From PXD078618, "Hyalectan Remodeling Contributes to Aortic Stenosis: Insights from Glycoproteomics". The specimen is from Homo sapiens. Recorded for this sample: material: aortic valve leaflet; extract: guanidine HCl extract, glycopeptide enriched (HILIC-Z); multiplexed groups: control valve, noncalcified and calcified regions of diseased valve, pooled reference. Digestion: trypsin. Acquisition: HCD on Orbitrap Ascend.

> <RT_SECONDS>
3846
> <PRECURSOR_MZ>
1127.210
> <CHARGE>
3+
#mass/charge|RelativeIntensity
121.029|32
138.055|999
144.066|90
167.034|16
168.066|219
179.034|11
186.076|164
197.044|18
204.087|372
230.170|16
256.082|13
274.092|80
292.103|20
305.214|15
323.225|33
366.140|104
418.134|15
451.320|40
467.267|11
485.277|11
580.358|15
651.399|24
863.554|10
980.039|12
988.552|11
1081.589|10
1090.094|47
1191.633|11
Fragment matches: {"oxonium HexNAc fragment": 138.055, "oxonium HexNAc fragment": 144.066, "oxonium HexNAc-2H2O": 168.066, "oxonium HexNAc-H2O": 186.076, "oxonium HexNAc": 204.087, "intact tag": 305.214, "oxonium HexHexNAc": 366.140, "y1": 451.320, "y2": 580.358, "y3": 651.399, "y5": 863.554, "Y0++": 988.552, "Y1++": 1090.094, "Y2++": 1191.633}
Best hit: [TMTpro]-NMTLFSDLVAEK[TMTpro] plus an N-glycan near 1404 Da; its composition is open (fairly high)
Measured neutral mass: 3378.608 Da